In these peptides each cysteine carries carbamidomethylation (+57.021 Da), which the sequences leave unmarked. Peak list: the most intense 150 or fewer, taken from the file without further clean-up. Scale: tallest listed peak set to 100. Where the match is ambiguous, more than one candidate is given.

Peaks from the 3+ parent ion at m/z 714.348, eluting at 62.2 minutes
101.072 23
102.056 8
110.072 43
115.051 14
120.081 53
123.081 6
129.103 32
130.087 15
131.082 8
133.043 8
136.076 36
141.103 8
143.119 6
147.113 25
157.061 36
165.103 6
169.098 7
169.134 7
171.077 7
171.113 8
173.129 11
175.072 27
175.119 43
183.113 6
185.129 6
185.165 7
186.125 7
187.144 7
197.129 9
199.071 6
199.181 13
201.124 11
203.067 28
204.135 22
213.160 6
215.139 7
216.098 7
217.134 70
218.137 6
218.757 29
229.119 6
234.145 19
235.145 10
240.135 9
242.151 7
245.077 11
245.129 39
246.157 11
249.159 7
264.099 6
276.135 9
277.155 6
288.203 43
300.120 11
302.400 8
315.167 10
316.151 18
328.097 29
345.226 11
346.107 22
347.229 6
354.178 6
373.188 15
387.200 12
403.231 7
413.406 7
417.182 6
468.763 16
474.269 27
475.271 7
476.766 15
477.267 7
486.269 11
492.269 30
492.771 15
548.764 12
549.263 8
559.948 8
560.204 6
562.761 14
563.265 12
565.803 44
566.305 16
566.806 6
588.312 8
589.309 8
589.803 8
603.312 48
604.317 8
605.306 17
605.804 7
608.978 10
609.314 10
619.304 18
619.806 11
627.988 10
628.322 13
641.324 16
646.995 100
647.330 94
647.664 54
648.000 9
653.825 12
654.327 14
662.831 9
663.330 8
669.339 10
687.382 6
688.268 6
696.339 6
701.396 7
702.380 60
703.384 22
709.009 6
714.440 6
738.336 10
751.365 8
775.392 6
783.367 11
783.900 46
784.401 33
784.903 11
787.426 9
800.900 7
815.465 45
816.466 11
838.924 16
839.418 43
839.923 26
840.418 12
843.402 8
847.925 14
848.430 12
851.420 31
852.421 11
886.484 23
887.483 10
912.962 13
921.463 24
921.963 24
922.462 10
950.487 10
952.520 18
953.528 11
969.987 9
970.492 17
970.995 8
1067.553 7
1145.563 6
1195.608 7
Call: SDPFQK[+114.0429]EQDHLVEEVAR (confident)
PTMs: a diglycine remnant of ubiquitin on K6
Formula: C91H141N27O33
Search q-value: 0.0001
Source protein: HAUS augmin-like complex subunit 6 (HAUS6, Q7Z4H7)
Neutral mass: 2140.022 Da
Residues the ladder does not order: S1-D2
Annotation:
101.072,imm. Q
102.056,imm. E
110.072,imm. H
120.081,imm. F
175.072,a2
175.119,y1
203.067,b2
246.157,y2
300.120,b3
345.226,y3
373.188,PFQ internal
474.269,y4
475.271,y4 iso1
476.766,y8++
477.267,y8++ iso1
603.312,y5
604.317,y5 iso1
646.995,y15+++
647.330,y15+++ iso1
647.664,y15+++ iso2
648.000,y15+++ iso3
653.825,y11-H2O++
654.327,y11-H2O++ iso1
662.831,y11++
663.330,y11++ iso1
702.380,y6
703.384,y6 iso1
775.392,y12-NH3++
783.900,y12++
784.401,y12++ iso1
784.903,y12++ iso2
815.465,y7
816.466,y7 iso1
838.924,y13-H2O++
839.418,y13-NH3++
839.923,y13-NH3++ iso1
840.418,y13-NH3++ iso2
847.925,y13++
848.430,y13++ iso1
921.463,y14++
921.963,y14++ iso1
922.462,y14++ iso2
952.520,y8
953.528,y8 iso1
969.987,y15++
970.492,y15++ iso1
970.995,y15++ iso2
1067.553,y9
1195.608,y10

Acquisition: Sample origin: Homo sapiens. Conditions of this sample: strain: U2OS; material: cells; treatment: MG132 (proteasome inhibitor); dose: 10 µM; time: 4 h; medium: DMEM with 10% fetal bovine serum; extract: diGly (K-ε-GG) antibody enrichment; fraction: pool P2. Digestion of the proteins employed trypsin. Instrument: Q Exactive; fragmentation: HCD.